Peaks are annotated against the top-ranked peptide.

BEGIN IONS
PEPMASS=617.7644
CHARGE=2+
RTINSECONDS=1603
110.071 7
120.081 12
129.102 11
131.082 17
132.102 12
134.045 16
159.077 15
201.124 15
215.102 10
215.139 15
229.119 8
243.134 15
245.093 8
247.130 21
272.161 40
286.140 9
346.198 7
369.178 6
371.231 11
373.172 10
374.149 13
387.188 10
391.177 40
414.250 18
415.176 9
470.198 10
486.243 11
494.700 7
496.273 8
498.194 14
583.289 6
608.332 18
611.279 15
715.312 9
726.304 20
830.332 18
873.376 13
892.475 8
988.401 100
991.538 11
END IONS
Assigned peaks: {"y1 +D": 134.045, "y2 +L": 247.130, "b2 +SA": 159.077, "b5 +DSH": 498.194, "b6 +L": 611.279, "b7 +D": 726.304, "b8 +F": 873.376, "b9 +D": 988.401, "b9 2+": 494.700, "y2-H2O": 229.119, "a2": 131.082, "a5": 470.198, "immonium H": 110.071, "immonium F": 120.081}
Candidate sequences:
  SADSHLDFDLD - firm, 99%
Monoisotopic mass: 1233.5150 Da
Mass error: -0.6 ppm
Bond coverage: 7 of 10
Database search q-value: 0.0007

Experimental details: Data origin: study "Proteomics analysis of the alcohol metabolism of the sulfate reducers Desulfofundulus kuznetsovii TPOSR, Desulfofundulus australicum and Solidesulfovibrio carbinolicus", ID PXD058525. Sample conditions: organism: Desulfofundulus kuznetsovii; strain: TPOSR; material: cells; genotype: wild type; treatment: electron donor: butanol; dose: 5 mM; medium: sulfate basal medium with cobalt and vitamin B12; time: mid-exponential phase; setting: 55 °C. Protease: trypsin. Instrument used: Orbitrap Exploris 480. Fragmentation used: HCD.